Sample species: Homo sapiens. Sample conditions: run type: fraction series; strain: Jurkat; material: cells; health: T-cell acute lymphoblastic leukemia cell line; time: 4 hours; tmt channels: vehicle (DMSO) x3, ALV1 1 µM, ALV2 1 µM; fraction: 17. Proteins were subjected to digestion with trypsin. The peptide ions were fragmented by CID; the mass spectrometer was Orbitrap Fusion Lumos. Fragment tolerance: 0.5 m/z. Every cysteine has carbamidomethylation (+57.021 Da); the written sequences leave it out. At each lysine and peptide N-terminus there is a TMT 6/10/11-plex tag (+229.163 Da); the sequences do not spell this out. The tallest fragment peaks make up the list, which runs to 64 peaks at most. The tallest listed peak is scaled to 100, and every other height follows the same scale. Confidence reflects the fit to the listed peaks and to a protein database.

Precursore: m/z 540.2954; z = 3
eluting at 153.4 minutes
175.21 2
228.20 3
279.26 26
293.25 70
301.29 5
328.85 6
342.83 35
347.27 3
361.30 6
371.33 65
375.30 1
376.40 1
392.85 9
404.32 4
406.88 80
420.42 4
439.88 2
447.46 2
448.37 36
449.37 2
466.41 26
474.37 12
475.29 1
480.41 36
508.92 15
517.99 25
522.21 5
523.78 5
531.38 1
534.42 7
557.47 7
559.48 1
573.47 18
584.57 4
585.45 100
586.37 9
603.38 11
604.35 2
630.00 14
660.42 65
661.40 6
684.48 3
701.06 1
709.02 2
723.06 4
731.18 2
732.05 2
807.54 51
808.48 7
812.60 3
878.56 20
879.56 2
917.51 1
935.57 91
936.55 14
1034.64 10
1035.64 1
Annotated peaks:
| m/z | ion |
|---|---|
| 175.21 | y1 |
| 293.25 | b3^2+ |
| 301.29 | b1 |
| 342.83 | b4^2+ |
| 361.30 | y2 |
| 371.33 | b5^2+ |
| 404.32 | y6^2+ |
| 406.88 | b6^2+ |
| 420.42 | a2 |
| 448.37 | b2 |
| 449.37 | b2 M+1 |
| 474.37 | y3 |
| 475.29 | y3 M+1 |
| 480.41 | b7^2+ |
| 508.92 | b8^2+ or y9-H2O^2+ |
| 517.99 | y9^2+ |
| 534.42 | parent-H2O^3+ |
| 557.47 | a3 |
| 573.47 | b9^2+ |
| 585.45 | b3 |
| 603.38 | y4 |
| 604.35 | y4 M+1 |
| 630.00 | b10^2+ |
| 660.42 | y5 |
| 661.40 | y5 M+1 |
| 684.48 | b4 |
| 723.06 | b11^2+ |
| 807.54 | y6 |
| 808.48 | y6 M+1 |
| 812.60 | b6 |
| 878.56 | y7 |
| 879.56 | y7 M+1 |
| 935.57 | y8 |
| 936.55 | y8 M+1 |
| 1034.64 | y9 |
| 1035.64 | y9 M+1 |
Rank 1: AFHVGAFGELWR - 99%
PTMs: only the fixed ones
Formula: C75[13C]4H112N19[15N]O17
Theoretical neutral mass: 1617.8619 Da
Intensity explained: 88%
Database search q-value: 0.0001
Source protein: snRNA-activating protein complex subunit 3 (SNAPC3, Q92966)
Protein's organism: Homo sapiens
Measured neutral mass: 1617.864 Da
Residues the ladder does not order: none